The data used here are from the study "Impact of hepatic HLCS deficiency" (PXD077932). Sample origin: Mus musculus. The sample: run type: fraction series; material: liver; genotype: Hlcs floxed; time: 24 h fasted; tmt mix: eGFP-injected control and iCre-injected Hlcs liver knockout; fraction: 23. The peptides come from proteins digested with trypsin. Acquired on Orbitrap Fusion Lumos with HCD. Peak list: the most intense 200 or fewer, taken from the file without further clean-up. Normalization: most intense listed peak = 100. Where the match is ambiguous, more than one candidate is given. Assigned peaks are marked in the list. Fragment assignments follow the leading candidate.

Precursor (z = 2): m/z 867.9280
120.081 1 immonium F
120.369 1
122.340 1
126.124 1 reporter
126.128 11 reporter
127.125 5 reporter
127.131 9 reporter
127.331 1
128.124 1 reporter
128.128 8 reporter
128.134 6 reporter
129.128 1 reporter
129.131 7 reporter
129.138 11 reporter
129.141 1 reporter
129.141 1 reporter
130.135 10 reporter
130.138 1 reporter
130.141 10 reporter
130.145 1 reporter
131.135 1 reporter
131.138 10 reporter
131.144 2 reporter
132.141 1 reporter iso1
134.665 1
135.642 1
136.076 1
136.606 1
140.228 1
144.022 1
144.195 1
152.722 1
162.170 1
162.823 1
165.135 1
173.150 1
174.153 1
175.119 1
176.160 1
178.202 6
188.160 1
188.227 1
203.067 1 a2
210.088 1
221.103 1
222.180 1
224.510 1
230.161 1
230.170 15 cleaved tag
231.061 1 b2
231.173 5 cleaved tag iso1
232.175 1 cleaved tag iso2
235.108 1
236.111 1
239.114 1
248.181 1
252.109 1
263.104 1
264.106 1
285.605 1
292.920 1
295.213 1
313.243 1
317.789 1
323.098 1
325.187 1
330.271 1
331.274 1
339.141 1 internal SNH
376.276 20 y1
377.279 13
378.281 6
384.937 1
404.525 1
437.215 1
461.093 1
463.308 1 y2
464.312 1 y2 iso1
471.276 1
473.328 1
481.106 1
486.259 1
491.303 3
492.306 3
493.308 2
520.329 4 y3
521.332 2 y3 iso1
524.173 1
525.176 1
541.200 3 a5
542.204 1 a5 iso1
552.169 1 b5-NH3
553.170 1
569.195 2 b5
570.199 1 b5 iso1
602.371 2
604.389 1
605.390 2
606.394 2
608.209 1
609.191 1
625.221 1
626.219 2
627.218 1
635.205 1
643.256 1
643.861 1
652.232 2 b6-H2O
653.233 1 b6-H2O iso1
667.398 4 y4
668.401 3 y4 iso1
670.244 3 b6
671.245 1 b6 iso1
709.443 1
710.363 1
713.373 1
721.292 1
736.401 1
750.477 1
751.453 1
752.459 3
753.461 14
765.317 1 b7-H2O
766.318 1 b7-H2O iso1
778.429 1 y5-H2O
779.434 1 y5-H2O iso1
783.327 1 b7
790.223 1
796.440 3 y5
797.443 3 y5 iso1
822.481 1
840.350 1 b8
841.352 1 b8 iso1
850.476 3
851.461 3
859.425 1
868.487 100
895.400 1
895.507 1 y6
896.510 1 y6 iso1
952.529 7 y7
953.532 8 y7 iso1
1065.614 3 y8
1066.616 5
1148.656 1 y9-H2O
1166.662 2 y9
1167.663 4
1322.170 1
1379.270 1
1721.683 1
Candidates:
  DDSNHTIGVEFGSK(tmt) (99%)
Mods: a TMT 6/10/11-plex tag on K14 | Intensity explained: 49% | From protein: Ras-related protein Rab-4A (Rab4a, P56371) | Protein positions: 40-53 | Protein's organism: Mus musculus | Neutral mass: 1733.841 Da